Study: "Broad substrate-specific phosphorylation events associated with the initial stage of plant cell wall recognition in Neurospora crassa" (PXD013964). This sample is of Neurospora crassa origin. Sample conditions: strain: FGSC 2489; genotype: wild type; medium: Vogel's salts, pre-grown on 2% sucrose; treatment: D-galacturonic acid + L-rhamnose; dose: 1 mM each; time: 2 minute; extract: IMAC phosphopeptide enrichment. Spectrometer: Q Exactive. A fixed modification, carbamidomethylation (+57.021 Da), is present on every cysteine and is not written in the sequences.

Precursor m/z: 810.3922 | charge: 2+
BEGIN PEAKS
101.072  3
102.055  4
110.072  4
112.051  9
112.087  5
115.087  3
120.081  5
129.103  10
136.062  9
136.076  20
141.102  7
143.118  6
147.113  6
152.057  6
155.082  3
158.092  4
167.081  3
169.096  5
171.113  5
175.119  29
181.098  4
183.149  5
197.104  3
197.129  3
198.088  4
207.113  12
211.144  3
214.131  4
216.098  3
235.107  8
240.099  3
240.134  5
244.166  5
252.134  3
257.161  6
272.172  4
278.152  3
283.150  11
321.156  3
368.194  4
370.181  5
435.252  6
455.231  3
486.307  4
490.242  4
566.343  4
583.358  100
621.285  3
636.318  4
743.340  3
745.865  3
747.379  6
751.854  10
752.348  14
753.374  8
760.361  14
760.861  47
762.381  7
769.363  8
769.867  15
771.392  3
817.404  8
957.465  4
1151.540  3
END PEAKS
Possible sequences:
* GLSQS(ph)QQLDPPTLR [medium]
* GLS(ph)QSQQLDPPTLR [very low]
The doubt is over which residue is modified.
Observed mass: 1618.770 Da
Peak identities, taking the likeliest candidate: y1 at 175.119, y4 at 486.307, y5 at 583.358, b2 at 171.113, y1-17 at 158.092, y5-17 at 566.343, b3-18 at 240.134, b4-18 at 368.194, b5-98 at 455.231, a2 at 143.118, Imm-Q at 101.072, Imm-R-17 at 112.087